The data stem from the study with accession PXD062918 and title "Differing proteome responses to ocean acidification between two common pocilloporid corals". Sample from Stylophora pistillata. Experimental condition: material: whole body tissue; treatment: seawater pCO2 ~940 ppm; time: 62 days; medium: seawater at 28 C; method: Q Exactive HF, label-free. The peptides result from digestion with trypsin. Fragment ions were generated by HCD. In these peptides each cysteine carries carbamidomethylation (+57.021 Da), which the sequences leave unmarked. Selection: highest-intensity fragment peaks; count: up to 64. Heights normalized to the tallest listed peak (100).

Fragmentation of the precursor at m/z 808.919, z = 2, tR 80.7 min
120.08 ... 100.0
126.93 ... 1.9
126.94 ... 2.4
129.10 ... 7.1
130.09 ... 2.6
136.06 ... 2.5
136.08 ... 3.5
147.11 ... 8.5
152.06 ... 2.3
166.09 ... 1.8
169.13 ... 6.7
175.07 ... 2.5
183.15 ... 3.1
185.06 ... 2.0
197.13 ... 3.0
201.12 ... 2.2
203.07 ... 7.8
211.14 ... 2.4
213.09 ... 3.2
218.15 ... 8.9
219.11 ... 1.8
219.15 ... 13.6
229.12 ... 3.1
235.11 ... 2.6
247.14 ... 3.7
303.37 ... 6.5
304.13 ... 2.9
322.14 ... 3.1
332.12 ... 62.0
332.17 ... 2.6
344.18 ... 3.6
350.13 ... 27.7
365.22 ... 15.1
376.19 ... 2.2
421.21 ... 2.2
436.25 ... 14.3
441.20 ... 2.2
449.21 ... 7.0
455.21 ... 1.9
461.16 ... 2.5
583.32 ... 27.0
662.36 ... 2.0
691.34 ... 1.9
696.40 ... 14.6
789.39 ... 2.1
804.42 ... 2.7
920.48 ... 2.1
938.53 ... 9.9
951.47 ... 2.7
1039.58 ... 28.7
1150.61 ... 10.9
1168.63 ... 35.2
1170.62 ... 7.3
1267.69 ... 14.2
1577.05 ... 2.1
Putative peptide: DSFVETELIFAFAK
Posterior probability: 0.90
Alternatives: n/a
Modified residues: none | Formula: C77H113N15O23 | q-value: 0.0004 | Residues whose order the peaks leave open: D1-S2, E7-L8
Ions assigned:
120.08	imm F
129.10	y1-18
130.09	y1-17
147.11	y1
175.07	a2
185.06	b2-18
201.12	y2-17
203.07	b2
218.15	y2
219.11	internal FA
219.15	internal FV-28
229.12	internal VE
235.11	internal SF
247.14	internal FV
322.14	a3
332.12	b3-18
344.18	internal TEL
350.13	b3
365.22	y3
376.19	internal FVE
421.21	a4
436.25	y4
449.21	b4
583.32	y5
696.40	y6
938.53	y8
1039.58	y9
1150.61	y10-18
1168.63	y10
1267.69	y11